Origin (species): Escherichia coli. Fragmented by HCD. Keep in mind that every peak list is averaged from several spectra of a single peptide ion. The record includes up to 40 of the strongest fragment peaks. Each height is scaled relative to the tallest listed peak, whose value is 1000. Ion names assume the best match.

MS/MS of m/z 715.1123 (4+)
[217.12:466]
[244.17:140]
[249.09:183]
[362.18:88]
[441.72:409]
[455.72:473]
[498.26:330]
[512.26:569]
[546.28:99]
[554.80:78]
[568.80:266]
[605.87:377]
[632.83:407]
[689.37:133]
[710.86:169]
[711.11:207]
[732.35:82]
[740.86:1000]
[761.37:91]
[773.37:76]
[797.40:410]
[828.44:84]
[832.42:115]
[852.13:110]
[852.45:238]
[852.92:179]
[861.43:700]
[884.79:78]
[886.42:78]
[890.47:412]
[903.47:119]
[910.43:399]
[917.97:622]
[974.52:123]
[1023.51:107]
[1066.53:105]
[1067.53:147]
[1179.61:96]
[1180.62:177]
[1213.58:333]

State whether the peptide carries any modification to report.
No.

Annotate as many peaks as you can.
y4 546.28
y6 761.37
y12(2+) 740.86
y13(2+) 797.40
y14(2+) 861.43
y15(2+) 917.97
y16(2+) 974.52
y20(3+) 828.44
y21(3+) 852.13
y22(3+) 890.47
b7 773.37
b8 910.43
b8(2+) 455.72
b9 1023.51
b9(2+) 512.26
b10(2+) 568.80
b11(2+) 632.83
b12(2+) 689.37
y12-17(2+) 732.35
y14-17(2+) 852.92
p-17(4+) 710.86
p-17(4+)+i 711.11

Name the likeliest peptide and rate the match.
GMDALREHLLQLPEREHASQHSFR [0.99]

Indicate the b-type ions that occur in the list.
b7, b8, b9, b10, b11 and b12.